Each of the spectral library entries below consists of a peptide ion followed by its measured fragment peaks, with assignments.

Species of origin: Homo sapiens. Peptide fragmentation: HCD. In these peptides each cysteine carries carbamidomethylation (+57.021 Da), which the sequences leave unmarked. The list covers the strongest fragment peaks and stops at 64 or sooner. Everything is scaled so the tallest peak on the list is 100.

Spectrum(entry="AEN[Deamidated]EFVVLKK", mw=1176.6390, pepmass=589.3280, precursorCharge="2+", msms=[(110.071,66),(120.081,37,"imm F"),(129.102,55,"y(1)-H2O"),(130.087,8,"y(1)-NH3"),(133.087,6),(136.076,41),(147.113,31,"y(1)"),(155.081,32),(169.992,5),(171.112,7),(171.148,6),(173.092,100,"a(2)"),(173.127,6),(175.119,17),(183.113,5),(185.164,6),(201.087,64,"b(2)"),(201.123,10),(225.099,10),(226.591,6),(227.065,7,"int(EN[Deamidated]-H2O)"),(242.925,7),(245.075,17,"int(EN[Deamidated])"),(251.151,6),(254.149,6),(275.207,17,"y(2)"),(277.115,8),(284.009,15),(316.114,38,"b(3)"),(346.210,7,"int(FVV)"),(388.290,30,"y(3)"),(392.144,11,"int(N[Deamidated]EF)"),(487.364,29,"y(4)"),(489.283,28,"y(8) 2+"),(491.215,11,"int(N[Deamidated]EFV)"),(537.182,10),(558.260,11),(580.733,14),(586.430,29,"y(5)"),(633.923,8),(733.494,33,"y(6)"),(776.383,9),(862.534,35,"y(7)"),(977.570,72,"y(8)"),(1092.799,9)])
Reliability: 0.99

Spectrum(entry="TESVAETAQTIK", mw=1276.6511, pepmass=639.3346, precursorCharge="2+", msms=[(101.071,8,"imm Q"),(102.055,11,"imm E"),(110.071,8),(120.081,3),(129.102,9,"y(1)-H2O"),(135.122,9),(136.076,4),(140.071,14),(147.113,10,"y(1)"),(153.133,9),(159.076,3),(159.113,23,"int(SV-CO)"),(168.065,12),(173.092,4,"int(TA)"),(181.139,3),(185.092,9),(187.107,11,"int(SV)"),(187.144,10,"int(TI-CO)"),(200.139,19),(201.087,8,"int(AE)"),(203.102,86,"a(2)"),(213.087,8,"b(2)-H2O"),(215.139,8,"int(TI)"),(228.134,21),(230.113,18,"int(QT)"),(231.097,100,"b(2)"),(231.114,5),(231.135,11),(244.093,4),(267.137,3),(270.144,3),(284.124,10,"int(AET-H2O)"),(292.127,4),(293.112,7),(300.119,45,"b(3)-H2O"),(302.134,8,"int(AET)"),(311.172,4),(318.129,31,"b(3)"),(329.180,3),(353.182,3),(361.244,19,"y(3)"),(371.191,12),(395.162,3),(396.214,12),(399.187,15,"b(4)-H2O"),(412.180,4),(470.224,8,"b(5)-H2O"),(472.274,4,"y(4)-NH3"),(489.303,10,"y(4)"),(560.337,10,"y(5)"),(584.263,4),(661.388,27,"y(6)"),(733.924,4),(737.429,3),(772.418,8,"y(7)-H2O"),(790.429,30,"y(7)"),(838.464,4),(843.456,4,"y(8)-H2O"),(861.301,3),(861.466,91,"y(8)"),(960.535,21,"y(9)"),(1047.353,3),(1047.568,65,"y(10)"),(1063.551,3)])
Reliability: 0.99

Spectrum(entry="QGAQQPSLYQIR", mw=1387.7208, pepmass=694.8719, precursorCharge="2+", msms=[(129.067,2,"int(GA)"),(146.093,1),(158.093,1,"a(2)"),(168.078,3,"b(2)-H2O"),(169.062,1,"b(2)-NH3"),(175.120,7,"y(1)"),(186.089,5,"b(2)"),(200.104,6,"int(AQ)"),(212.104,5),(215.141,1),(239.115,5,"b(3)-H2O"),(240.099,12,"b(3)-NH3"),(257.126,23,"b(3)"),(274.152,2),(288.206,3,"y(2)"),(297.121,1),(311.137,4),(328.164,1,"int(AQQ)"),(340.163,4),(367.175,7,"b(4)-H2O"),(368.159,19,"b(4)-NH3"),(384.201,2),(385.185,12,"b(4)"),(402.214,4),(408.154,1),(416.264,5,"y(3)"),(438.752,4,"y(7) 2+"),(467.241,1),(478.208,2),(479.191,4),(493.778,3,"y(8)-H2O 2+"),(495.233,7,"b(5)-H2O"),(496.219,9,"b(5)-NH3"),(513.246,5,"b(5)"),(557.806,2,"y(9)-H2O 2+"),(579.330,7,"y(4)"),(659.341,1),(677.357,6),(685.867,38,"precursor-H2O 2+"),(692.419,3,"y(5)"),(779.445,5,"y(6)"),(858.490,2,"y(7)-H2O"),(859.479,3,"y(7)-NH3"),(876.499,100,"y(7)"),(986.550,1,"y(8)-H2O"),(987.533,5,"y(8)-NH3"),(1004.560,18,"y(8)"),(1098.564,1),(1115.591,2,"y(9)-NH3"),(1132.620,7,"y(9)"),(1203.658,3,"y(10)"),(1260.685,1,"y(11)"),(1261.689,1,"y(11) isotope")])
Reliability: 0.99

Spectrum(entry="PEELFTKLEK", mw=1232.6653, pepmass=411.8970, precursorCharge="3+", msms=[(120.081,100,"imm F"),(129.103,84,"y(1)-H2O"),(130.087,35,"y(1)-NH3"),(147.113,43,"y(1)"),(195.114,7),(197.129,6),(199.108,45,"a(2)"),(215.140,24,"int(EL-CO)"),(227.103,48,"b(2)"),(230.151,21,"int(TK)"),(231.098,19,"int(EE-CO)"),(233.165,6),(240.135,9),(241.083,13,"int(EE-H2O)"),(243.135,15,"int(EL)"),(258.146,22,"y(2)-H2O"),(259.045,10),(259.093,30,"int(EE)"),(276.156,20,"y(2)"),(295.013,41),(305.992,22),(309.696,7,"y(5) 2+"),(325.224,7,"int(TKL-H2O)"),(327.080,9),(337.023,7),(343.235,7,"int(TKL)"),(353.219,6),(354.166,9,"int(EEL-H2O)"),(356.146,80,"b(3)"),(369.128,12),(371.230,9,"y(3)-H2O"),(372.180,8,"int(EEL)"),(383.230,10,"y(6) 2+"),(389.240,49,"y(3)"),(394.881,6),(405.894,13,"precursor-H2O 3+"),(406.227,15,"precursor-H2O 3+ isotope"),(439.773,15,"y(7) 2+"),(441.236,15,"a(4)"),(469.231,65,"b(4)"),(472.281,14,"int(TKLE)"),(490.300,10),(495.290,19,"y(8)-H2O 2+"),(499.326,7,"y(4)-H2O"),(504.795,6),(517.337,29,"y(4)"),(544.290,7,"b(9) 2+"),(551.308,7),(553.293,8),(559.811,40,"y(9)-H2O 2+"),(568.816,13,"y(9) 2+"),(588.305,12,"a(5)"),(600.377,10,"y(5)-H2O"),(616.300,10,"b(5)"),(618.385,58,"y(5)"),(666.366,6),(699.338,6,"b(6)-H2O"),(732.433,7),(747.444,6,"y(6)-H2O"),(765.452,42,"y(6)"),(843.464,8),(861.474,6),(878.535,20,"y(7)"),(990.515,6)])
Reliability: 0.99